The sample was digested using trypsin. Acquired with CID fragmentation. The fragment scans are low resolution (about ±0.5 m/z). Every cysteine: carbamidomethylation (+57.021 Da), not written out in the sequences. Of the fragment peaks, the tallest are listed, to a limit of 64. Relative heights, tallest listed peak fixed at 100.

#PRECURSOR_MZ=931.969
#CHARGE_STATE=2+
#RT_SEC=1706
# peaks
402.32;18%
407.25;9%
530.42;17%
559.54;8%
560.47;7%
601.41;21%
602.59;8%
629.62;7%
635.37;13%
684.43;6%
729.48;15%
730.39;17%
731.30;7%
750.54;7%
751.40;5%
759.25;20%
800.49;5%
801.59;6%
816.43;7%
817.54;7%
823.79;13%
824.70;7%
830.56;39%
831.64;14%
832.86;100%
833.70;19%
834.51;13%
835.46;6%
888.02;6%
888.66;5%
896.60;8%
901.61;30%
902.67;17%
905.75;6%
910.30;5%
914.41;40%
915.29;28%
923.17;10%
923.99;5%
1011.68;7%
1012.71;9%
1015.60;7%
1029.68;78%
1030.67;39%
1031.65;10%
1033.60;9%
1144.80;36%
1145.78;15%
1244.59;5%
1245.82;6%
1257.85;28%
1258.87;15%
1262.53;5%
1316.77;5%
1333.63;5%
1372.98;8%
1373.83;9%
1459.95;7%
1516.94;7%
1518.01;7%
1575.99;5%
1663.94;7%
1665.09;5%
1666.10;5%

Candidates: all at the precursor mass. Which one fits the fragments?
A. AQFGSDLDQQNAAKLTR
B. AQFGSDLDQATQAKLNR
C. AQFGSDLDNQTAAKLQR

Selected: B, AQFGSDLDQATQAKLNR. Compare the matched b and y ions: 14 for A, 23 for B and 14 for C.

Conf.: firm
Identified fragments:
mz,ion
402.32,y_3
530.42,y_4
601.41,y_5
602.59,y_5+i
629.62,y_11^2
729.48,y_6
730.39,y_13^2
759.25,y_14^2
816.43,b_8-18
830.56,y_7
831.64,y_7+i
832.86,y_15^2
896.60,y_16^2
901.61,y_8
902.67,y_8+i
923.17,precursor-18^2
1011.68,y_9-18
1012.71,y_9-17
1015.60,b_10-18
1029.68,y_9
1030.67,y_9+i
1033.60,b_10
1144.80,y_10
1145.78,y_10+i
1244.59,b_12-18
1257.85,y_11
1258.87,y_11+i
1262.53,b_12
1316.77,b_13-17
1333.63,b_13
1372.98,y_12
1459.95,y_13
1516.94,y_14
1518.01,y_14+i
1663.94,y_15
1665.09,y_15+i